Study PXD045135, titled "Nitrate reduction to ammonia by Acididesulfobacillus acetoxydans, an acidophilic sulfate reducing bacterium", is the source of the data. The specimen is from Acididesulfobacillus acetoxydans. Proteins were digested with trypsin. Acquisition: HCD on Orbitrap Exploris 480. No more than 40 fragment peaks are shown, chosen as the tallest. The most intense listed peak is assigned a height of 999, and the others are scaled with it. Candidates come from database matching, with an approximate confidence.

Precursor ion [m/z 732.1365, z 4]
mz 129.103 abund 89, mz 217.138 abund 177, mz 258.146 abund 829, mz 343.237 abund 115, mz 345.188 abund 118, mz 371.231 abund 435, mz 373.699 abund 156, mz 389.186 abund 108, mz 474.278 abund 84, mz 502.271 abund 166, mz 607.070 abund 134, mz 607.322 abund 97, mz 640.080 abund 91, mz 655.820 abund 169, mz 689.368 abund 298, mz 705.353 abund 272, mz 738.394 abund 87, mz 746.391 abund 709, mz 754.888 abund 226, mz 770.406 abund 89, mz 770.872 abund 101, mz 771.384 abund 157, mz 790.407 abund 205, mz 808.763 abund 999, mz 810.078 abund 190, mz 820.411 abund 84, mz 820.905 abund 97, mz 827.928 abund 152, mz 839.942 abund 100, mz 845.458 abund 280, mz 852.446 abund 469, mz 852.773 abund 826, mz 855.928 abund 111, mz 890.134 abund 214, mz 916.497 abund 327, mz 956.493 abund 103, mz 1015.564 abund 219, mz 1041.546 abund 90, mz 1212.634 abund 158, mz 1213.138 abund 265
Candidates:
* SGIIMPDTAKEKPQEGEVVAVGPGKMEK	90%
PTMs: none | Elemental formula: C126H213N33O42S2 | Mass error: +6.2 ppm | Matched intensity: 62% | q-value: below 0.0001 | Organism: Acididesulfobacillus acetoxydans | Neutral mass: 2924.517 Da | Stretches of unproven order: S1-I3, P6-K10, E11-K12, P13-V18, P23-K28
Peaks accounted for: y1-H2O (129.103), b3 (258.146), a4 (343.237), y6++ (345.188), b4 (371.231), y7++ (373.699), y3-H2O (389.186), a5 (474.278), b5 (502.271), y6 (689.368), y7 (746.391), y15-H2O++ (770.406), y23+++ (808.763), y16++ (827.928), y8 (845.458), y25+++ (890.134), y9 (916.497), y18++ (956.493), y10 (1015.564), y23++ (1212.634), y23++ 13C (1213.138)